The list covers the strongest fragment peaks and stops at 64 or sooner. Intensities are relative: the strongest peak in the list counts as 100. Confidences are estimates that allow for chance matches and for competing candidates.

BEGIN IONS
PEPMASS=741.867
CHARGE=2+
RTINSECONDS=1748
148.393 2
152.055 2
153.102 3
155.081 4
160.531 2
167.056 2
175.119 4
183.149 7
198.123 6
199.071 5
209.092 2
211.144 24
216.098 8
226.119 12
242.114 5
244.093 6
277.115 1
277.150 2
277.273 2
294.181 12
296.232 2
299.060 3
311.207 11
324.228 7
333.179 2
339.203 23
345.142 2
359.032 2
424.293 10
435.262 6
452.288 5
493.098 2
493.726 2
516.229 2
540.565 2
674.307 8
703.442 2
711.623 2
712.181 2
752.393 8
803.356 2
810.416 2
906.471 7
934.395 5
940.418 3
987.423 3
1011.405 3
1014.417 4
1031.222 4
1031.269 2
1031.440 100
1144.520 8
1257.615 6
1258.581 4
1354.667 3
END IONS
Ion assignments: 175.119 y1, 674.307 y5, 803.356 y6, 934.395 y7, 1031.440 y8, 516.229 y8 2+, 1144.520 y9, 1257.615 y10, 1354.667 y11, 226.119 b2, 339.203 b3, 452.288 b4, 1014.417 y8-NH3, 198.123 a2, 311.207 a3, 424.293 a4, 183.149 internal PL-CO, 211.144 internal PL, 324.228 internal PLI
Potential peptides:
1. [Carbamidomethyl]-APLIPMEHC[Carbamidomethyl]TTR [more likely than not]
Neutral mass: 1481.719 Da

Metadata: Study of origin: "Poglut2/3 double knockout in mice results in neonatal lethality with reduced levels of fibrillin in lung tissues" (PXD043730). Taxonomy: Mus musculus. Digestion protease: trypsin. The mass spectrometer used was Q Exactive, with HCD as the fragmentation method.